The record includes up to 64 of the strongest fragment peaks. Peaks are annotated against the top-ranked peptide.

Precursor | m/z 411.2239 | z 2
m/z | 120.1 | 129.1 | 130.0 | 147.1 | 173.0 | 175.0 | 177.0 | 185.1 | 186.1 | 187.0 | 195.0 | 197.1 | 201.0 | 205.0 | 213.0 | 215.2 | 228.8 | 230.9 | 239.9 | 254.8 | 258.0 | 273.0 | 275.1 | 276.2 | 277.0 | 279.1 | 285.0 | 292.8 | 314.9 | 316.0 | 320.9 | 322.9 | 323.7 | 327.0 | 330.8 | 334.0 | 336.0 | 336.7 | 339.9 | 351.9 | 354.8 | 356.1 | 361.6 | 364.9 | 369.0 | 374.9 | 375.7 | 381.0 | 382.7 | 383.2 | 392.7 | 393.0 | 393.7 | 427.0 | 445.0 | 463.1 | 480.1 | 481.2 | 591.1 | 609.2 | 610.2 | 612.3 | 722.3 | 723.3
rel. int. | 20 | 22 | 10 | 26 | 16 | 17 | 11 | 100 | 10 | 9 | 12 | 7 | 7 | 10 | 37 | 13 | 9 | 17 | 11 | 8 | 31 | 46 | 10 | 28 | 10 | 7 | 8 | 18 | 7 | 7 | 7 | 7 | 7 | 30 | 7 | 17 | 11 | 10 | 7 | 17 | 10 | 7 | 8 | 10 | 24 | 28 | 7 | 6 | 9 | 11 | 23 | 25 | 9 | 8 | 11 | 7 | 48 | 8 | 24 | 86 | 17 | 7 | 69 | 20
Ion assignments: y1 +K = 147.1, y2 +E = 276.2, y4 +GF = 480.1, y5 +E = 609.2, y6 +L = 722.3, y6++ = 361.6, b2 +VL = 213.0, y1-H2O = 129.1, y2-H2O = 258.0, y4-NH3 = 463.1, b2-H2O = 195.0, a2 = 185.1, imm F = 120.1, y4 M+1 = 481.2, y5 M+1 = 610.2, y6 M+1 = 723.3
Proposed peptide: VLEGFEK - 0.98
Error: +0.2 ppm; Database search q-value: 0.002; Species: Cupriavidus necator; Precursor neutral mass: 820.433 Da; Residues the ladder does not order: G4-F5

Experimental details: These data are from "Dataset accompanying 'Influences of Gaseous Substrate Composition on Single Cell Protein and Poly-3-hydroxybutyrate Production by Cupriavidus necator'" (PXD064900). Species: Cupriavidus necator H16. Conditions of this sample: strain: H16 (ATCC 17699); material: cell pellet; medium: defined minimal medium DSM 55 modified. Proteins were proteolysed with trypsin. The instrument in this experiment was Orbitrap Fusion Lumos. Fragment tolerance: 0.5 m/z.